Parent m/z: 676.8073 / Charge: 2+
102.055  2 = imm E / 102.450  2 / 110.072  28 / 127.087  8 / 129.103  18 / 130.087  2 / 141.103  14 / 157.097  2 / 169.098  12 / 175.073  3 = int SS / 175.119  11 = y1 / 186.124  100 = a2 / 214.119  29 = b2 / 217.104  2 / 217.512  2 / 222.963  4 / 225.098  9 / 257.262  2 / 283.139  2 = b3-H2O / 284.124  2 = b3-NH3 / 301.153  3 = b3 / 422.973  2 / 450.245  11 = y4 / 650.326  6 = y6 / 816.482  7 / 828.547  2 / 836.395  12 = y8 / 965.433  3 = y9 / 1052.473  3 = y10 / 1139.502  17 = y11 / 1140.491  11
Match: NVSSEGEAEGAFR [0.99]
Formula: C55H85N17O23
Theoretical neutral mass: 1351.6004 Da
Explained intensity: 62%
Cleavages seen: 7 of 12
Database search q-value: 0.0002
Protein match: Chitin biosynthesis protein CHS5 (SMACR_05204, A0A8S8ZQU9)
Residues: 49-61
Taxon: Sordaria macrospora
Observed mass: 1351.600 Da
Order not fixed by the main ion series: N1-V2, G6-E7, A8-E9, G10-F12

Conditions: The sample originates from Sordaria macrospora. The sample: material: mycelium, biotin affinity-enriched proteins; medium: Biomalt maize medium. Protease: trypsin. MS/MS acquired on Q Exactive HF. Fragment peaks have been charge-reduced to 1+ wherever their charge could be determined.